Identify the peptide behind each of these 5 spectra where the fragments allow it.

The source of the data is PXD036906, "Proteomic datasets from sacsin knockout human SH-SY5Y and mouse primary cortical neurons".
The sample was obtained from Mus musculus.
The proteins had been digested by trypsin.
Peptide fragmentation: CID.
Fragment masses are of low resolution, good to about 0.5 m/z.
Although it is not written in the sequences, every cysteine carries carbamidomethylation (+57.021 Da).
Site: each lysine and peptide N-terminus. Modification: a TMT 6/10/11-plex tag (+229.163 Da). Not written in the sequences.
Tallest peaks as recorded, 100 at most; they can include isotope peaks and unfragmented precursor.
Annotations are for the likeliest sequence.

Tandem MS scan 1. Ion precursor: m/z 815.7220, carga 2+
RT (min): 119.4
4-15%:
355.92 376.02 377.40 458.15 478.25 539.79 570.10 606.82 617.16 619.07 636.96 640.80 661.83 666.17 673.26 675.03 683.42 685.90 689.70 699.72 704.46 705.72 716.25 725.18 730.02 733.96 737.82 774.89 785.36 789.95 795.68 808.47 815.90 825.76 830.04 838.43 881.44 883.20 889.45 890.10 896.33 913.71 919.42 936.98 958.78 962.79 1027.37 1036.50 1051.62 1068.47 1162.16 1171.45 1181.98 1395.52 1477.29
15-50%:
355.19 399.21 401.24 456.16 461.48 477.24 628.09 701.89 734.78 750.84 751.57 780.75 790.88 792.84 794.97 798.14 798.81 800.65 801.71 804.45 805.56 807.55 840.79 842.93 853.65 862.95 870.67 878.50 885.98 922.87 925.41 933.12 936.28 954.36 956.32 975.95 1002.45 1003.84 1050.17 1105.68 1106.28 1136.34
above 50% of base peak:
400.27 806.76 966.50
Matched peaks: -
Best match: no peptide assigned
Observed mass: 1629.429 Da

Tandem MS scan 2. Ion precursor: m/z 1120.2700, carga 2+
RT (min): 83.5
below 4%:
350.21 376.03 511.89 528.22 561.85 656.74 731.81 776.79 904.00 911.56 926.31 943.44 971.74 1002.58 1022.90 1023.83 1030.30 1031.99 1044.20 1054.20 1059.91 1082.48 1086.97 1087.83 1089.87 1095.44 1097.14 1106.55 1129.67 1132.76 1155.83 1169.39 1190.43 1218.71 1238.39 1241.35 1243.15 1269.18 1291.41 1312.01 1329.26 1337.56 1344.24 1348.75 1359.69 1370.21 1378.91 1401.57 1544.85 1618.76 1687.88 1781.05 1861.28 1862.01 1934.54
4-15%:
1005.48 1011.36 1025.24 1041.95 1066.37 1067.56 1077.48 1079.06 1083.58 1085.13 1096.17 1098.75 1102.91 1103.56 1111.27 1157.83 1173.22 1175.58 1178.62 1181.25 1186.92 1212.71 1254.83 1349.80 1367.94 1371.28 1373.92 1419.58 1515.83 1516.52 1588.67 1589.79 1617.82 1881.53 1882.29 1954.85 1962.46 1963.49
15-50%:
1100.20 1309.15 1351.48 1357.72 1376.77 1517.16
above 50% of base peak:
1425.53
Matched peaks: -
Best match: no confident match
Observed mass: 2238.525 Da

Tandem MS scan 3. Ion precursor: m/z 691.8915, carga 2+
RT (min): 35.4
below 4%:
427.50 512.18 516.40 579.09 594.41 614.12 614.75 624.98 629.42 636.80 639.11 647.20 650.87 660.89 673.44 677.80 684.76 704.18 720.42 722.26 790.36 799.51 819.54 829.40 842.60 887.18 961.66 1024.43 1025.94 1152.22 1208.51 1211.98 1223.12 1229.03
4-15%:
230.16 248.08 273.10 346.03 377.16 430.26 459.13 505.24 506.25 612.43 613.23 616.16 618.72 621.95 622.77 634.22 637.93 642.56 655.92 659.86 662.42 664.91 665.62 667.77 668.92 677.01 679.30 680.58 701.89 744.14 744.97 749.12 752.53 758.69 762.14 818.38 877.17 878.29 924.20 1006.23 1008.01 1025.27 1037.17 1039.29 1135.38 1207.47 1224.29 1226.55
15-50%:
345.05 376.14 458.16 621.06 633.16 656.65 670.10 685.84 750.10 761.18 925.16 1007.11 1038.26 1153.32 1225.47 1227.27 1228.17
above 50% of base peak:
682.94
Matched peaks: -
Best match: unassigned
Observed mass: 1381.768 Da

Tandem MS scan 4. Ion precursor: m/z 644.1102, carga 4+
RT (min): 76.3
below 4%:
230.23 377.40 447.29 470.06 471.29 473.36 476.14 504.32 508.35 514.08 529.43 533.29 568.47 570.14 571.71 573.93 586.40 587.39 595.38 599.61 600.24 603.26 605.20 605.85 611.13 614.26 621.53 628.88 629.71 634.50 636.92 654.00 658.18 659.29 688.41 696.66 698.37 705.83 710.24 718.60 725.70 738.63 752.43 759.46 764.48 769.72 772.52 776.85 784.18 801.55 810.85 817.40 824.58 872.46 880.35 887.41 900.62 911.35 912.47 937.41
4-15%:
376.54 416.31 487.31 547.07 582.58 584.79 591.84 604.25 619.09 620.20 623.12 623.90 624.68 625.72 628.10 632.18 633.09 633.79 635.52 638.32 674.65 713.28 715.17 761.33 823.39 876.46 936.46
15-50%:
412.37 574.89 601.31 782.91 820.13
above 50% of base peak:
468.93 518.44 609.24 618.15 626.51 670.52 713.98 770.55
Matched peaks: -
Best match: no reliable match
Observed mass: 2572.412 Da

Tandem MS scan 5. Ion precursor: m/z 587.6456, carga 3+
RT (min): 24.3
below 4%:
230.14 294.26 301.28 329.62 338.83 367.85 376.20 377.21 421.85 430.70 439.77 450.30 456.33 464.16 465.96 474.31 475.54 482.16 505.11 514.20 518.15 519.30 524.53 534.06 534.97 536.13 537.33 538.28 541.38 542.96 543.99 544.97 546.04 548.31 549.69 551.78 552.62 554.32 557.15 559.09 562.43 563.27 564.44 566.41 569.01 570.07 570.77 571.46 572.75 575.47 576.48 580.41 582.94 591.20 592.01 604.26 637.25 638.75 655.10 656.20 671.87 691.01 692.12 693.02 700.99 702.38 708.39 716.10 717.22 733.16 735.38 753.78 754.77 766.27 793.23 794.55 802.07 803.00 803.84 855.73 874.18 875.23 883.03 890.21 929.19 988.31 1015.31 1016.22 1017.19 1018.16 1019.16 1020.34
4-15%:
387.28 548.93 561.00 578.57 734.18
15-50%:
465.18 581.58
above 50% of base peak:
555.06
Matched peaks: 734.18 = y(4), 988.31 = y(6) +SS(+79.97), 387.28 = b(3)^2+ +KAD, 578.57 = y(8)-H2O^2+, 465.18 = b(5)-H3PO4^2+, 555.06 = prec-H3PO4^3+, 581.58 = prec-H2O^3+
Best match: KADSS(+79.97)PTCK (prob. 0.60); alternatively KADS(+79.97)SPTCK (prob. 0.05)
The peaks do not settle the modification site.
Observed mass: 1759.915 Da